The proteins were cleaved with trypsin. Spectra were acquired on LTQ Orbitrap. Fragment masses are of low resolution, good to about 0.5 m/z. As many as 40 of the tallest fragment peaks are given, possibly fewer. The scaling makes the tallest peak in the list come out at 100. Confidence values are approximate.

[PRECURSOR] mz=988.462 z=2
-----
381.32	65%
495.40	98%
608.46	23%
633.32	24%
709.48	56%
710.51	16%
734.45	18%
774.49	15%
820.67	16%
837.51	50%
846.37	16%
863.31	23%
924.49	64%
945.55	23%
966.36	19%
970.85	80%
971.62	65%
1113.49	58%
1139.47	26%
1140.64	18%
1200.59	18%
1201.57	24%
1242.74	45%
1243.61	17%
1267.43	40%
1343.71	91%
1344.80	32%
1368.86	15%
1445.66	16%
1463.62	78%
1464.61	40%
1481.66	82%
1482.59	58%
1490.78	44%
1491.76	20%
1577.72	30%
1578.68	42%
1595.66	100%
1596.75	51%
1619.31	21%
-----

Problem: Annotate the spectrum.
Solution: [(381.32, "y(3)+"), (495.40, "y(4)+"), (608.46, "y(5)+"), (709.48, "y(6)+"), (837.51, "y(7)+"), (1113.49, "y(9)+"), (1242.74, "y(10)+"), (1343.71, "y(11)+"), (1490.78, "y(12)+"), (633.32, "b(6)+"), (734.45, "b(7)+"), (863.31, "b(8)+"), (1139.47, "b(10)+"), (1267.43, "b(11)+"), (1481.66, "b(13)+"), (1595.66, "b(14)+"), (846.37, "b(8)-NH3+"), (1577.72, "b(14)-H2O+"), (1578.68, "b(14)-NH3+"), (710.51, "y(6)+ iso1"), (1140.64, "b(10)+ iso1"), (1243.61, "y(10)+ iso1"), (1344.80, "y(11)+ iso1"), (1482.59, "b(13)+ iso1"), (1491.76, "y(12)+ iso1"), (1596.75, "b(14)+ iso1")]

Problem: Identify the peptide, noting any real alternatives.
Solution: DGGQQFTEEFQTLNPMK[Label:13C(6)], probability 0.99